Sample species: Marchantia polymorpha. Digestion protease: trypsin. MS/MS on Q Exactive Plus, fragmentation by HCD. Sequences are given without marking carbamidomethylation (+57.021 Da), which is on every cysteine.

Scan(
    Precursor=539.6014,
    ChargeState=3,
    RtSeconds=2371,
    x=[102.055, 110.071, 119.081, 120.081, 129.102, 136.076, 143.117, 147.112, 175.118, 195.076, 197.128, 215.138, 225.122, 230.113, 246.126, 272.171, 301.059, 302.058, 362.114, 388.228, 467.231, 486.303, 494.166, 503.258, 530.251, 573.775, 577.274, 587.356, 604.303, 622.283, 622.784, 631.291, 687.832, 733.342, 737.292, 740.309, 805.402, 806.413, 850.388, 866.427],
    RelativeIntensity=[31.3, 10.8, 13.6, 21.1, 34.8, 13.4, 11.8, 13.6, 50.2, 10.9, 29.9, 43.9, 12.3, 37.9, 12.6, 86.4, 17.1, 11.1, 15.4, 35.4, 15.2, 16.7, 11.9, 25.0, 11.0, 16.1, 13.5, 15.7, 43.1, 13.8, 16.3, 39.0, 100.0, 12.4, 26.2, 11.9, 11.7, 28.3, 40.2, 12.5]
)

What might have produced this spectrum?
- ELLDRQEETDVNR - high, 99%

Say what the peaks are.
a1+ at 102.055 | y1+ at 175.118 | a2+ at 215.138 | b2-H2O+ at 225.122 | y3+ at 388.228 | y4+ at 503.258 | y9++ at 573.775 | y5+ at 604.303 | y10-H2O++ at 622.283 | y10-NH3++ at 622.784 | y10++ at 631.291 | y11++ at 687.832 | y6+ at 733.342 | b7-H2O+ at 866.427

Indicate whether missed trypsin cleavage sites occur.
Cleavage was missed after R5, for a total of 1.

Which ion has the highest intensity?
m/z 687.832: y11++, the last 11 residues (LDRQEETDVNR), charge 2+.

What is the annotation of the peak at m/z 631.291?
The identity of the m/z 631.291 peak is y10++: the last 10 residues (DRQEETDVNR), charge 2+.